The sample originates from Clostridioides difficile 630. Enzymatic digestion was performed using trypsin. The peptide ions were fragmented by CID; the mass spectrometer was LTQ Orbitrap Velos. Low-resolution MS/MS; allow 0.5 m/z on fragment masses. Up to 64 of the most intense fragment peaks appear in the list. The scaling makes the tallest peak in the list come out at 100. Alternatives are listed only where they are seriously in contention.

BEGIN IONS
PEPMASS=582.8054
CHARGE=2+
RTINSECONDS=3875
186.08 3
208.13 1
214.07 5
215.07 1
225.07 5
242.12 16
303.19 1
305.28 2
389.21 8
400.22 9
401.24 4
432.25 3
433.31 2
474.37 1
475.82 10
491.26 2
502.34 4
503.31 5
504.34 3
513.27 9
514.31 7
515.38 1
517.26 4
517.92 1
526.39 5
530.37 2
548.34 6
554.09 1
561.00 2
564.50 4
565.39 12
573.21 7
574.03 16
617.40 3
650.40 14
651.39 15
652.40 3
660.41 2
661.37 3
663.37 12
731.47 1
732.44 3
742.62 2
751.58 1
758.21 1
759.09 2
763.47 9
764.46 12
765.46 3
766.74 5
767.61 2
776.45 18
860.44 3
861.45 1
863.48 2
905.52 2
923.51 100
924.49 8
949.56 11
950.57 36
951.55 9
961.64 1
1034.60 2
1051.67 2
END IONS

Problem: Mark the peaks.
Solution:
305.28  y3 +TGK
491.26  y4 +W
548.34  y5 +G
663.37  y6 +D
776.45  y7 +L
923.51  y8 +F
526.39  y9++ +Q
242.12  b2 +IQ
389.21  b3 +F
502.34  b4 +L
617.40  b5 +D
860.44  b7 +GW
186.08  y2-H2O
517.26  y9-H2O++
225.07  b2-NH3
214.07  a2
574.03  p-H2O++
861.45  b7 isotope
924.49  y8 isotope

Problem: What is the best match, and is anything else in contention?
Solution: IQFLDGWTGK
P(correct): 99%

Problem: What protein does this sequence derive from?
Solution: Uncharacterized protein (CD630_16420, Q186J5), residues 147 to 156.